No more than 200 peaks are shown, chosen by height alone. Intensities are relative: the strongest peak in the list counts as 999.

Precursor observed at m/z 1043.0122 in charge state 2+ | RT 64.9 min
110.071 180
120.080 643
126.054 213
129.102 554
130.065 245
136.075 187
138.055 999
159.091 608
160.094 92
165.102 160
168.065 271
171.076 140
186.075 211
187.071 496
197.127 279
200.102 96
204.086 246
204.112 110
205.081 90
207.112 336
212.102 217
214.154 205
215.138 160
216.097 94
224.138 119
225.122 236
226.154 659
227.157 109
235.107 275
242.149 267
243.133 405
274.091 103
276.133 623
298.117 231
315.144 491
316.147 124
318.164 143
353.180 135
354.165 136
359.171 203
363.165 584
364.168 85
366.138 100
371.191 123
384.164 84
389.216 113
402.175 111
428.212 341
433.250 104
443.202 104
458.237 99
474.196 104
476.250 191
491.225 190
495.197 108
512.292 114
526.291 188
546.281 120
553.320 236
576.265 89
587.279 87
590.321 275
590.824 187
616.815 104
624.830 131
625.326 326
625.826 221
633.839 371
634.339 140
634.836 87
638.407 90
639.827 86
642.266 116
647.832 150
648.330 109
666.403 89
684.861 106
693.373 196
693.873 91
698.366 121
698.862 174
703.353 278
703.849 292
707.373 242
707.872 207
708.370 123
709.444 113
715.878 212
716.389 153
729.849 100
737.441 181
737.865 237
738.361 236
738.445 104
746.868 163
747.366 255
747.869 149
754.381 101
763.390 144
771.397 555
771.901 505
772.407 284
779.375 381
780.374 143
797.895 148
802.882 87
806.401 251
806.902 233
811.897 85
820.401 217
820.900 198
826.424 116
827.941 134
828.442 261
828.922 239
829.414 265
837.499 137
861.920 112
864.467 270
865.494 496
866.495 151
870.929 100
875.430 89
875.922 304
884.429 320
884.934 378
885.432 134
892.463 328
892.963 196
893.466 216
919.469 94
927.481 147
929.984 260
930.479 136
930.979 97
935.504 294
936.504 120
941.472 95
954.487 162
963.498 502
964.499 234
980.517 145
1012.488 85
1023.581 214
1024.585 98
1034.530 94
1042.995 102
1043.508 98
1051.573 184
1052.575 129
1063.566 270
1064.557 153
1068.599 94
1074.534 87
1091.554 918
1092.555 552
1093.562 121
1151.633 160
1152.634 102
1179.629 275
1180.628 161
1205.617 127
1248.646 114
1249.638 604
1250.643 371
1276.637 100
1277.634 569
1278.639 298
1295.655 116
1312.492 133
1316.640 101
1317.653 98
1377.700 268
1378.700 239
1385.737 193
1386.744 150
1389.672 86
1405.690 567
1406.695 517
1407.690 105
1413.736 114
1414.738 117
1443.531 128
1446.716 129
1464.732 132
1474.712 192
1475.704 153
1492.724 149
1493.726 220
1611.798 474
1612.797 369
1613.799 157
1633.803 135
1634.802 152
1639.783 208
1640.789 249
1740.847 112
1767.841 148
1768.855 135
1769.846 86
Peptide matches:
- (pyro)-QDPKGNRIAQWQSFQLEG (high, 99%)
Elemental formula: C92H137N27O29; Monoisotopic mass: 2084.0076 Da; Explained intensity: 45%; Protein match: Alpha-2-macroglobulin (A2M, P01023); Protein's organism: Homo sapiens; Observed mass: 2084.010 Da; Order not fixed by the main ion series: Q1-D2, P3-K4, G5-R7, E17-G18
Assigned peaks: y_2 (205.081) | y_3 (318.164) | y_14 (1633.803) | y_16(2+) (929.984) | b_7 (779.375) | b_8 (892.463) | b_9 (963.498) | b_10 (1091.554) | b_10(2+) (546.281) | b_11 (1277.634) | b_12 (1405.690) | b_12(2+) (703.353) | b_13 (1492.724) | b_13(2+) (746.868) | b_14 (1639.783) | b_14(2+) (820.401) | b_15 (1767.841) | b_15(2+) (884.429) | y_2-18 (187.071) | y_4-18 (428.212) | y_5-17 (576.265) | b_5-18 (491.225) | b_8-17 (875.430) | b_10-17 (1074.534) | b_13-18 (1474.712) | b_13-18(2+) (737.865) | b_15-17(2+) (875.922) | a_8 (864.467) | a_9 (935.504) | a_10 (1063.566) | a_11 (1249.638) | a_12 (1377.700) | a_13 (1464.732) | a_14 (1611.798) | internal-QLE-18 (353.180) | internal-QSF (363.165) | internal-QLE (371.191) | internal-WQS-18 (384.164) | internal-FQL (389.216) | internal-WQS (402.175) | internal-QWQ (443.202) | internal-SFQL (476.250) | internal-PKGNR (553.320) | internal-PKGNRI (666.403) | imm F (120.080) | imm W (159.091) | imm W M+1 (160.094) | internal-QSF M+1 (364.168) | b_12(2+) M+1 (703.849) | b_13-18(2+) M+1 (738.361) | b_13(2+) M+1 (747.366) | b_13(2+) M+2 (747.869) | b_7 M+1 (780.374) | b_14(2+) M+1 (820.900) | b_15(2+) M+1 (884.934) | b_15(2+) M+2 (885.432) | b_8 M+1 (893.466) | y_16(2+) M+1 (930.479) | y_16(2+) M+2 (930.979) | a_9 M+1 (936.504) | b_9 M+1 (964.499) | b_10 M+1 (1092.555) | b_10 M+2 (1093.562) | a_11 M+1 (1250.643) | b_11 M+1 (1278.639) | a_12 M+1 (1378.700) | b_12 M+1 (1406.695) | b_12 M+2 (1407.690) | b_13-18 M+1 (1475.704) | b_13 M+1 (1493.726) | a_14 M+1 (1612.797) | a_14 M+2 (1613.799) | y_14 M+1 (1634.802) | b_14 M+1 (1640.789) | b_15 M+1 (1768.855) | b_15 M+2 (1769.846)

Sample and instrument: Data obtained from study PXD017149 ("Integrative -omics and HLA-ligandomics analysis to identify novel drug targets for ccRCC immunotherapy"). The sample originates from Homo sapiens. Experimental condition: material: tumor tissue; clinical group: clear cell renal cell carcinoma; extract: HLA class II peptides (Tü39 and L243 immunoprecipitation). No protease was added before measurement. Data were collected with HCD fragmentation on LTQ Orbitrap.